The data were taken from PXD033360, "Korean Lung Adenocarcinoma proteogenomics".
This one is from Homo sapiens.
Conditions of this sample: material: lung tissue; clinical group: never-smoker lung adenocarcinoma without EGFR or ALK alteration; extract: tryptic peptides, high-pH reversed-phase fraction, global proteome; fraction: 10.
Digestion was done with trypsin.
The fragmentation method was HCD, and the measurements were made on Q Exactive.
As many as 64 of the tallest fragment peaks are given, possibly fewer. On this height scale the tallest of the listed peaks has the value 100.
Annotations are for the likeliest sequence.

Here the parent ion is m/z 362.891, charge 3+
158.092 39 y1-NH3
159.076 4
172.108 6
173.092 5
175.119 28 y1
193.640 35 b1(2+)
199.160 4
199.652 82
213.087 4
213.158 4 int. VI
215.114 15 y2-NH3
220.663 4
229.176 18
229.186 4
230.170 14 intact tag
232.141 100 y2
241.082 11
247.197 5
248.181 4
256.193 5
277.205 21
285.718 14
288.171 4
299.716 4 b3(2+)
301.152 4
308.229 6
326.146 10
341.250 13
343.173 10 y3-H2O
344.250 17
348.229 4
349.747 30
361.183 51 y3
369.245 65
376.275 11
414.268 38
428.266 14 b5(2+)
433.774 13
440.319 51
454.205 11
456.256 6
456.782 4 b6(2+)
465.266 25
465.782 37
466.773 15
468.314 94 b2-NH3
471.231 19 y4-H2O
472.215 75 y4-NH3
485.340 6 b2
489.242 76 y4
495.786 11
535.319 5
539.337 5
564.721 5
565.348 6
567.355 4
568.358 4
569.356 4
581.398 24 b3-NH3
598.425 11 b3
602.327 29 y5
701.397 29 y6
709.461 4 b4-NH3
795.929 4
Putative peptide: (+229.16)-RVIQEGR - 99%
Backbone bonds with an ion: 6 of 6 | Measured neutral mass: 1085.651 Da | Stretches of unproven order: none